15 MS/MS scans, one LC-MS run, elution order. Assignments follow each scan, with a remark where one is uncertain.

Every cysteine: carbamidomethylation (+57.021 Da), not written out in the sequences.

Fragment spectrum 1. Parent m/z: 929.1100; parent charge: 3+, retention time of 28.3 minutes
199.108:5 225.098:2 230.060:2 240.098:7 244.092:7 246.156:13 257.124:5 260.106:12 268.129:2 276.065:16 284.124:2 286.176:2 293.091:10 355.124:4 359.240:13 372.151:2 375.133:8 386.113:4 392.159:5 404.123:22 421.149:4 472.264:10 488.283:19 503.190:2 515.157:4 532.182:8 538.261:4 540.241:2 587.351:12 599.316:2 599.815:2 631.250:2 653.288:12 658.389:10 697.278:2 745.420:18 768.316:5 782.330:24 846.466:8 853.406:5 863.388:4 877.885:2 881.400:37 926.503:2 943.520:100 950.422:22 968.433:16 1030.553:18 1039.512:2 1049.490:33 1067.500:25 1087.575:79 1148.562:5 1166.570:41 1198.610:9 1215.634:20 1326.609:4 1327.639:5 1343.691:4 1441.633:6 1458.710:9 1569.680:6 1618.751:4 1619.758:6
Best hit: no confident match
Neutral mass: 2784.308 Da

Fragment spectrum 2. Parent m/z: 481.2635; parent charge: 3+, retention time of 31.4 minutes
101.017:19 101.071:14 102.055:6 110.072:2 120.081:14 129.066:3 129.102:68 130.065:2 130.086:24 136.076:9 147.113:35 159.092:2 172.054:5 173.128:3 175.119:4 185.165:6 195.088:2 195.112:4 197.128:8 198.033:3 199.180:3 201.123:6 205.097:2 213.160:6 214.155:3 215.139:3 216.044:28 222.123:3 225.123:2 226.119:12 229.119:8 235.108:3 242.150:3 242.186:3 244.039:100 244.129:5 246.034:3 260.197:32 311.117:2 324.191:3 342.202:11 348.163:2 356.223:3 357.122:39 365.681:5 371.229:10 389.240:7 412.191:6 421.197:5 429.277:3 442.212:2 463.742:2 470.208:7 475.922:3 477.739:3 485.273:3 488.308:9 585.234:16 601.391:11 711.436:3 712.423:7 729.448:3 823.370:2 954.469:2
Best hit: no peptide assigned
Neutral mass: 1440.769 Da

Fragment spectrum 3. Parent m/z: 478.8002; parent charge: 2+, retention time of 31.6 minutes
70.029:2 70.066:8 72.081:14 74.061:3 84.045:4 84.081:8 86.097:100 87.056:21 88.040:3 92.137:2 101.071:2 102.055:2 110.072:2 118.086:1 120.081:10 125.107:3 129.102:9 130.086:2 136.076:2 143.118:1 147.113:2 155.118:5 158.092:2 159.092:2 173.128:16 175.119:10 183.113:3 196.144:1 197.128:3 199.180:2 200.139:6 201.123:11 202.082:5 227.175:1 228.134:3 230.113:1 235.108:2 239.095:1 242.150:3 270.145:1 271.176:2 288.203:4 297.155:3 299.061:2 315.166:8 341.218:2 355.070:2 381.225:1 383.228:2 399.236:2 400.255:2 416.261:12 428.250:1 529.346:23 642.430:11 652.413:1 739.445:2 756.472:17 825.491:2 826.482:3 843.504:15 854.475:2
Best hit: no peptide assigned
Neutral mass: 955.586 Da

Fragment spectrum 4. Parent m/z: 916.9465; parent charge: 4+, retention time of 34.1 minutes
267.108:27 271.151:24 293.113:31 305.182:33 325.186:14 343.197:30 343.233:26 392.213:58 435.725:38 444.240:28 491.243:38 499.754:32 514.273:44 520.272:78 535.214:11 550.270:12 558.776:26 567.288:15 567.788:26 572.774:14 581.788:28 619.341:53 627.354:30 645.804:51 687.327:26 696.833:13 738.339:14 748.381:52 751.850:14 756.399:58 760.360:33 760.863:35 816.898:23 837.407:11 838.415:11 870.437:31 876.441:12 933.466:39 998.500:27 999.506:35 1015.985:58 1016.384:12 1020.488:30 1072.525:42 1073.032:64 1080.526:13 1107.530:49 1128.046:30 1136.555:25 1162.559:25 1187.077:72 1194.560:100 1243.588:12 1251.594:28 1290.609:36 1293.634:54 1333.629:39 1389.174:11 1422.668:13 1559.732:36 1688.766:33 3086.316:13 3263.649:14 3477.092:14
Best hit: no confident match
Neutral mass: 3663.757 Da

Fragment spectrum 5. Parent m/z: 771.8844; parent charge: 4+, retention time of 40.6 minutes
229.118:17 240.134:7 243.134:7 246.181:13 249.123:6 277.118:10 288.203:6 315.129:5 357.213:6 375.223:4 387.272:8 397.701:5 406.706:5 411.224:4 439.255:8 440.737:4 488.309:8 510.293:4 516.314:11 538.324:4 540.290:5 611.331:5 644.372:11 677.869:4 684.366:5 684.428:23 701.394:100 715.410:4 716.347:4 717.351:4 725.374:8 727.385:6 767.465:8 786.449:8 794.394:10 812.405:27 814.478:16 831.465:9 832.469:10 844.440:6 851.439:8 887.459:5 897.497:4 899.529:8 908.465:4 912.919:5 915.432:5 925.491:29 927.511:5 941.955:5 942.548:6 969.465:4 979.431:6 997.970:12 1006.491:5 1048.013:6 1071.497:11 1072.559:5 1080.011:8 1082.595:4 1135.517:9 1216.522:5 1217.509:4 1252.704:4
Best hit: not identified
Neutral mass: 3083.508 Da

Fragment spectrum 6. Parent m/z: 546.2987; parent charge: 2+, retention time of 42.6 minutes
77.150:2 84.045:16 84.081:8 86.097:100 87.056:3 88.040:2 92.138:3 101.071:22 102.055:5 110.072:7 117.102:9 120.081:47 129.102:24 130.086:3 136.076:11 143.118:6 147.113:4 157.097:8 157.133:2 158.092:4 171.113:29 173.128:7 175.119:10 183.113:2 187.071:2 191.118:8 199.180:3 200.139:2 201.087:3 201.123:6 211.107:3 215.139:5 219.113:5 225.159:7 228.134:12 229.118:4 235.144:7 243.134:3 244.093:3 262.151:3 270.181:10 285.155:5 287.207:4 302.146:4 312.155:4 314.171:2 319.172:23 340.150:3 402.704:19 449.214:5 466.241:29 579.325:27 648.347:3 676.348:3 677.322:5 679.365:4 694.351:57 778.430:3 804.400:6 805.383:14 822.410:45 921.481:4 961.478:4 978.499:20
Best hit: IGAVREAGYR
Probability: 0.40
Lower-ranked matches: other 0.60
Neutral mass: 1090.583 Da
Fragment matches:
y1 175.119
y4 466.241
y8 921.481
b2 171.113
y1-NH3 158.092
y4-NH3 449.214
y9-NH3 961.478
a2 143.118
int. GAV 228.134
immonium E-H2O 84.045
immonium L/I 86.097
immonium E 102.055
immonium Y 136.076

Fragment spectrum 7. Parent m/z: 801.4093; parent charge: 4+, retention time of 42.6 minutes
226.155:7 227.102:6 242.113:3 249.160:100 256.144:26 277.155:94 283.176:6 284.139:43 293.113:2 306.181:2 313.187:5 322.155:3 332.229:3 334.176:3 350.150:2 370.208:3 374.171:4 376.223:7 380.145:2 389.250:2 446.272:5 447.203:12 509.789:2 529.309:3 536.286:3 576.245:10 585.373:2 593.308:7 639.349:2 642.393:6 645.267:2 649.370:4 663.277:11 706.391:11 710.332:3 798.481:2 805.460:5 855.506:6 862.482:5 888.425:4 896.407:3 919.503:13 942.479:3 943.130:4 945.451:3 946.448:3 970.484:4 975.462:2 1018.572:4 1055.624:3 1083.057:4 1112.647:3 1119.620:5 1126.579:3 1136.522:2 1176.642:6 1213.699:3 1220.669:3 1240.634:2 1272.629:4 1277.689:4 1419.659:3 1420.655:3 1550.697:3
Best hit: no peptide assigned
Neutral mass: 3201.608 Da

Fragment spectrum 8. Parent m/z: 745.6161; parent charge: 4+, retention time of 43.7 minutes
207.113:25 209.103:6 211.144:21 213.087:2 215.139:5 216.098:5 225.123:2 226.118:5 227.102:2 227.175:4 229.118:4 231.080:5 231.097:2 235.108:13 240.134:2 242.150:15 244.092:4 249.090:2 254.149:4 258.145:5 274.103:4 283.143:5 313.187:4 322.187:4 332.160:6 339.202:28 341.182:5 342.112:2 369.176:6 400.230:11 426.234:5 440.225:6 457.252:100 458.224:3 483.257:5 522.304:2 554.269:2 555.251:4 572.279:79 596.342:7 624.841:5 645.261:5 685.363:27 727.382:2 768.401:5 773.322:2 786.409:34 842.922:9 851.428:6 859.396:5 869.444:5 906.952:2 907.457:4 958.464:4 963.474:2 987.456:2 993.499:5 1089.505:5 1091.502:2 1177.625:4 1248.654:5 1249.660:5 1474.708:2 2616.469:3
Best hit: YAPIQSGIMVTIHAYTGDQM(ox)TLDGPQR
Probability: 0.45
Lower-ranked matches: YAPIQSGIM(ox)VTIHAYTGDQMTLDGPQR 0.45
Neutral mass: 2978.435 Da
Fragment matches, taking the likeliest candidate:
y3 400.230
y4 457.252
y5 572.279
y6 685.363
y7 786.409
b2 235.108
b3 332.160
y4-NH3 440.225
y5-H2O 554.269
y5-NH3 555.251
y7-H2O 768.401
y8-CH4SO 869.444
y8-H2O++ 458.224
a2 207.113
int. HA 209.103
int. PI 211.144
int. TI 215.139
int. QS 216.098
int. PQ 226.118
int. LD 229.118
int. M(ox)T-H2O 231.080
int. SGI-H2O 240.134
int. DQ 244.092
int. M(ox)T 249.090
int. SGI 258.145
int. TGD 274.103
int. GPQ 283.143
int. IHA 322.187
int. PIQ 339.202
int. PIQS 426.234
int. PIQSG 483.257
int. PIQSGI 596.342
Apparently also in the isolation window: IQAAIDFIGDSAIR (2+), giving b2 242.150, b3 313.187, y9 993.499, y11 1177.625, y12 1248.654

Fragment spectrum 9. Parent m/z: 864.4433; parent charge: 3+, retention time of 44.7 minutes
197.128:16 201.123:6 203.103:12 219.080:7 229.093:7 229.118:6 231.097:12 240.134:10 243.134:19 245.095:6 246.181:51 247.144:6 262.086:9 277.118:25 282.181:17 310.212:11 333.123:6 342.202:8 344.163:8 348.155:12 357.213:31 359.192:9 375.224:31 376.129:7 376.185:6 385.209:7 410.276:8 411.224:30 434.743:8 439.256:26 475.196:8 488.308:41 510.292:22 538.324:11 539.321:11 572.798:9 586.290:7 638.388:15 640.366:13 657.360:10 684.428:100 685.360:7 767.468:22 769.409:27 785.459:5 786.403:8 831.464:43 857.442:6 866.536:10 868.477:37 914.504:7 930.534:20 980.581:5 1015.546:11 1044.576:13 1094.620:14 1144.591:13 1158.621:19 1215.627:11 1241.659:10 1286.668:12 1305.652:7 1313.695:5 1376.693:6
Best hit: TEKPALEVFEAAM(ox)NNVM(ox)PVLEVK
Probability: 0.99
Lower-ranked matches: none in contention
Mods: oxidation on M13 and oxidation on M17
Calculated monoisotopic mass: 2590.3023 Da
Backbone bonds with an ion: 17 of 22
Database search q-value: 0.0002
Neutral mass: 2590.308 Da
Fragment matches:
y2 246.181
y3 375.224
y4 488.308
y6 684.428
y7 831.464
y8 930.534
y9 1044.576
y10 1158.621
y11 1305.652
y12 1376.693
b2 231.097
b3 359.192
b6 640.366
b7 769.409
b7++ 385.209
b8 868.477
b8++ 434.743
b9 1015.546
b10 1144.591
b10++ 572.798
b11 1215.627
b12 1286.668
y3-H2O 357.213
y7-CH4SO 767.468
y8-CH4SO 866.536
y9-CH4SO 980.581
y10-CH4SO 1094.620
y11-CH4SO 1241.659
a2 203.103
int. PV 197.128
int. EV-CO 201.123
int. AM(ox) 219.080
int. NN 229.093
int. EV 229.118
int. LE 243.134
int. M(ox)P 245.095
int. VF 247.144
int. M(ox)N 262.086
int. FE 277.118
int. PAL 282.181
int. PVL 310.212
int. AM(ox)N 333.123
int. LEV 342.202
int. VM(ox)P 344.163
int. FEA 348.155
int. M(ox)NN 376.129
int. EVF 376.185
int. KPAL 410.276
int. PALE 411.224
int. PVLE 439.256
int. M(ox)NNV 475.196
int. PALEV 510.292
int. PVLEV 538.324
int. PALEVF 657.360

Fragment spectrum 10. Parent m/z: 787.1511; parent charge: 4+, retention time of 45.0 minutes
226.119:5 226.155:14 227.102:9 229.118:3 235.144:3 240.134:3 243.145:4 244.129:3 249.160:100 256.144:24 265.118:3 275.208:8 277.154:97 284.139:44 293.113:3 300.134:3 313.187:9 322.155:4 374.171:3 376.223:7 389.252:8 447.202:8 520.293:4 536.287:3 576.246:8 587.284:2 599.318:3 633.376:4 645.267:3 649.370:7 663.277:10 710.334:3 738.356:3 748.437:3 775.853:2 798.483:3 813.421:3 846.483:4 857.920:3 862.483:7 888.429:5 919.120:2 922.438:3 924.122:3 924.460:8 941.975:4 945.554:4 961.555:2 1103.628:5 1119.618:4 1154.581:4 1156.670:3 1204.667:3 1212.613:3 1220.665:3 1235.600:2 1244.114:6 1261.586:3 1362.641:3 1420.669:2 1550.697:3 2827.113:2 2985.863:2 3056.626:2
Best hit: LYVPWYESPKPEFTGMTGTVNVLM(ox)NKK
Probability: 0.95
Lower-ranked matches: none in contention
Mods: oxidation on M24
Calculated monoisotopic mass: 3144.5664 Da
Backbone bonds with an ion: 13 of 26
Neutral mass: 3144.575 Da
Fragment matches:
y2 275.208
y3 389.252
y4 536.287
y5 649.370
y6 748.437
y7 862.483
y8 961.555
y10 1119.618
y11 1220.665
y17++ 941.975
y22++ 1244.114
y24+++ 924.122
b2 277.154
b3 376.223
y7-CH4SO 798.483
y11-CH4SO 1156.670
y22-NH3++ 1235.600
a2 249.160
int. PK 226.155
int. PE 227.102
int. NK 243.145
int. PW-CO 256.144
int. YE-CO 265.118
int. PW 284.139
int. YE 293.113
int. SPK 313.187
int. PEF 374.171
int. PWY 447.202
int. PWYE 576.246
int. PKPEF 599.318
int. PWYES 663.277
y24+++ M+1 924.460

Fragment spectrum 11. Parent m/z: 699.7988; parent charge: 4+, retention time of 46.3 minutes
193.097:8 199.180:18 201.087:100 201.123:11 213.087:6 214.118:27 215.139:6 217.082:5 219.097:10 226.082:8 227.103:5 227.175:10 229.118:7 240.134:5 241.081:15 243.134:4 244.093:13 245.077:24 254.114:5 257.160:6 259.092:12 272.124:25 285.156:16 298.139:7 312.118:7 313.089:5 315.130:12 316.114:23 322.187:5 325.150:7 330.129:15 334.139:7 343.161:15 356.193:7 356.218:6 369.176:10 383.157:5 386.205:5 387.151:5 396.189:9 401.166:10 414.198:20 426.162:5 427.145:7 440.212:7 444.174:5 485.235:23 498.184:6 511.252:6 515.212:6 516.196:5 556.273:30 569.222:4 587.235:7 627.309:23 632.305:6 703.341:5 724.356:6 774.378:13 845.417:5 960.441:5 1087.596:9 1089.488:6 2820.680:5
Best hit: AAAAEAAAFADEAAEAEDSTAENEAAEEA
Probability: 0.90
Lower-ranked matches: none in contention
Mods: none
Calculated monoisotopic mass: 2795.1530 Da
Backbone bonds with an ion: 11 of 28
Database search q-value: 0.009
Neutral mass: 2795.166 Da
Fragment matches:
y2 219.097
b3 214.118
b4 285.156
b5 414.198
b6 485.235
b7 556.273
b8 627.309
b9 774.378
b10 845.417
b11 960.441
b12 1089.488
y2-H2O 201.087
y3-H2O 330.129
y4-H2O 401.166
b5-H2O 396.189
a4 257.160
a5 386.205
int. DE-CO 217.082
int. EN-H2O 226.082
int. EE-H2O 241.081
int. EN 244.093
int. DE 245.077
int. AAE-H2O 254.114
int. EE 259.092
int. AAE 272.124
int. AEN 315.130
int. ADE 316.114
int. FAD 334.139
int. AAAE 343.161
int. ADEA 387.151
int. AENE 444.174

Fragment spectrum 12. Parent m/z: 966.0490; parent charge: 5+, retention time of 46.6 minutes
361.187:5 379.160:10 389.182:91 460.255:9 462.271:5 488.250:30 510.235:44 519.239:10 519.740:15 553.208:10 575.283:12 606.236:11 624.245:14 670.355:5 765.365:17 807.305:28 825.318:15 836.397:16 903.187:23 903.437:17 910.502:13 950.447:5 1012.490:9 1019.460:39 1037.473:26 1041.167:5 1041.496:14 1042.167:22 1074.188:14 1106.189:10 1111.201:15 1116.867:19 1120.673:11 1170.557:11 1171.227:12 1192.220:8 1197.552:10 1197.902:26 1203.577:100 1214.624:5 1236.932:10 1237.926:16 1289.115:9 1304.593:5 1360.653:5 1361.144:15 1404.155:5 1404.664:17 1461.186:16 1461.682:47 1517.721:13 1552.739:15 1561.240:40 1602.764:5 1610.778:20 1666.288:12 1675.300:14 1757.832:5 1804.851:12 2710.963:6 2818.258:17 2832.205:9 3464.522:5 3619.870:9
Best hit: no peptide assigned
Neutral mass: 4825.209 Da

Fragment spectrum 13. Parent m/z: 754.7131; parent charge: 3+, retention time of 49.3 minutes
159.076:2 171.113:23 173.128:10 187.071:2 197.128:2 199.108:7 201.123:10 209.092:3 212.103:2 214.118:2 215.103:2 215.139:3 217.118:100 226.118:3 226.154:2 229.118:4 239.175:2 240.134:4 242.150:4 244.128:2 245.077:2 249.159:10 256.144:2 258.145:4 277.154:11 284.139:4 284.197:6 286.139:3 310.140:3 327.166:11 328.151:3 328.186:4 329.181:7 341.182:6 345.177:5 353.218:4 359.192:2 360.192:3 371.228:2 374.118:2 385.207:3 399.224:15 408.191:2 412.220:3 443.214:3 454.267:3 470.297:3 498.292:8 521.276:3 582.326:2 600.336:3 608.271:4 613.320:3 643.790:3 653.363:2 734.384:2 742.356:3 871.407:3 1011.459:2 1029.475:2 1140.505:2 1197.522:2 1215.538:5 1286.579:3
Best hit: no confident match
Neutral mass: 2261.117 Da

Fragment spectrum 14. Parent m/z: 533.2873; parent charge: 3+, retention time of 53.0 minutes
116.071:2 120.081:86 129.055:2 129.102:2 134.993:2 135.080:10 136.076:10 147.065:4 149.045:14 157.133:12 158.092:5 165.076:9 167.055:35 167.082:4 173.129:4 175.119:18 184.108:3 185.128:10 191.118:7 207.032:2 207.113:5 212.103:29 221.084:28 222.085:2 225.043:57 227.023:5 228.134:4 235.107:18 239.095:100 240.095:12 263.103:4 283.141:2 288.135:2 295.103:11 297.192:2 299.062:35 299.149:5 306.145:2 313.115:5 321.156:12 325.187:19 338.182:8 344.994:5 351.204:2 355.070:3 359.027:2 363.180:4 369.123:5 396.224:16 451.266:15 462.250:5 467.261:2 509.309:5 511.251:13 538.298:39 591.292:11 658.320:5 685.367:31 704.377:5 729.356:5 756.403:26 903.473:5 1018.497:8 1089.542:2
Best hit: unidentified
Neutral mass: 1596.840 Da

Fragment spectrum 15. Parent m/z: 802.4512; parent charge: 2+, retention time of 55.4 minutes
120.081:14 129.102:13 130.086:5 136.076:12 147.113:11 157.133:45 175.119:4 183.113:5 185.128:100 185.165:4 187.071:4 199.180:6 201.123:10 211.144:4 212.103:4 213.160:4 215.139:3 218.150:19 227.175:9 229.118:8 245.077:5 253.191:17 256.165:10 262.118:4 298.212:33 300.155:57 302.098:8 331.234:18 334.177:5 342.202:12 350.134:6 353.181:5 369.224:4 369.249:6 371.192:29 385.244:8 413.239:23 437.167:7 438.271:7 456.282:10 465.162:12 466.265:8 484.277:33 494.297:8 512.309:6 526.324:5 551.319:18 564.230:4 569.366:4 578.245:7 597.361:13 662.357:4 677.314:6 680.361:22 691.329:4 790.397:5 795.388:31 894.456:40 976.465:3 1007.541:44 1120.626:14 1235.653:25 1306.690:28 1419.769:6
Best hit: IAIADILVDEGYIAK
Probability: 0.99
Lower-ranked matches: none in contention
Mods: none
Calculated monoisotopic mass: 1602.8869 Da
Backbone bonds with an ion: 13 of 14
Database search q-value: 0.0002
Neutral mass: 1602.888 Da
Fragment matches:
y1 147.113
y2 218.150
y3 331.234
y4 494.297
y5 551.319
y6 680.361
y7 795.388
y8 894.456
y9 1007.541
y10 1120.626
y11 1235.653
y12 1306.690
y13 1419.769
b2 185.128
b3 298.212
b4 369.249
b5 484.277
b6 597.361
y1-H2O 129.102
y1-NH3 130.086
y2-NH3 201.123
y6-H2O 662.357
b5-H2O 466.265
a2 157.133
a5 456.282
a6 569.366
int. LV-CO 185.165
int. AD 187.071
int. IL-CO 199.180
int. LV 213.160
int. IL 227.175
int. DI 229.118
int. DE 245.077
int. AIA 256.165
int. IAD 300.155
int. DEG 302.098
int. GYI 334.177
int. DIL 342.202
int. EGY 350.134
int. AIAD 371.192
int. IADI 413.239
int. DEGY 465.162
immonium Y 136.076

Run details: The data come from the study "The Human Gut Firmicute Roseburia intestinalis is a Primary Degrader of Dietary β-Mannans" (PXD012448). Source species: Roseburia intestinalis L1-82. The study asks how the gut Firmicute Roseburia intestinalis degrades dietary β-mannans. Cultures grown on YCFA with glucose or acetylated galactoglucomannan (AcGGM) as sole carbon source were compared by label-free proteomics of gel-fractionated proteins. Sample conditions: strain: L1-82; genome: PRJNA30005; medium: YCFA with 0.5% acetylated galactoglucomannan; time: mid-exponential phase. The digestion used trypsin. Acquired on Q Exactive with HCD.